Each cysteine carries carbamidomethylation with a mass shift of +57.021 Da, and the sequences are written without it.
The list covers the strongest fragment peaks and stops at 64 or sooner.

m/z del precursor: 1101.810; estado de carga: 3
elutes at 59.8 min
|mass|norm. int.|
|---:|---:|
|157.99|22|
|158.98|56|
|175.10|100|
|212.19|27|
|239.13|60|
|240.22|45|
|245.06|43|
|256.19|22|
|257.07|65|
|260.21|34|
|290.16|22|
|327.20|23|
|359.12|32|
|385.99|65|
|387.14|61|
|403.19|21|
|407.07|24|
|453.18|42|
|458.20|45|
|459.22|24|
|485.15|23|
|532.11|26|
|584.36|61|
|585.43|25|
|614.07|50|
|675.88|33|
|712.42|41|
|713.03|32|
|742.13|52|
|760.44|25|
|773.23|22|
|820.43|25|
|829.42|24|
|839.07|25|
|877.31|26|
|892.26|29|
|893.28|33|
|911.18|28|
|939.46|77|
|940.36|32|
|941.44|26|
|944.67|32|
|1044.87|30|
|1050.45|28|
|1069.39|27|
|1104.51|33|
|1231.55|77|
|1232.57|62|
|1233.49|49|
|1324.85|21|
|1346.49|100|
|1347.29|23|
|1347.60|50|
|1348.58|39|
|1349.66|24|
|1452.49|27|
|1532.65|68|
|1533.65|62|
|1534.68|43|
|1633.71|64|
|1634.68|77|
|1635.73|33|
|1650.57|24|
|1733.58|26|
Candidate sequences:
- QQFVEYDKNSDDTVTWDEYNIQMYDR as its M+1 isotope (toss-up, 60%)
- QQFVEYDKN(deam)SDDTVTWDEYNIQMYDR (long shot, 15%)
- QQFVEYDKNSDDTVTWDEYN(deam)IQMYDR (long shot, 5%)
- other (long shot, 20%)
Fragment matches under the best match:
175.10  y1
1346.49  y10
1634.68  y12 iso1
939.46  y7
1231.55  y9
1532.65  y11
257.07  b2
1633.71  y12
1533.65  y11 iso1
1232.57  y9 iso1
584.36  y4
239.13  b2-18
158.98  Imm-W
453.18  y3
712.42  y5
940.36  y7 iso1
877.31  b15-18^2 or b15-17^2
585.43  y4 iso1
290.16  y2

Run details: This one is from Homo sapiens. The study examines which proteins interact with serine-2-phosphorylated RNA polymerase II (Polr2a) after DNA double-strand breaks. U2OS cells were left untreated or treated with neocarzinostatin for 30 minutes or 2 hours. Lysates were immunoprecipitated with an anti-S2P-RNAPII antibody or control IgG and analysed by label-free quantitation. Experimental condition: strain: U2OS; material: cell lysate immunoprecipitate; treatment: neocarzinostatin; time: 2 h; antibody: S2P-RNAPII; extract: immunoprecipitation, on-bead digestion. Digested with trypsin. The fragmentation method was HCD, and the measurements were made on Orbitrap Fusion Lumos. Low-resolution MS/MS; allow 0.5 m/z on fragment masses.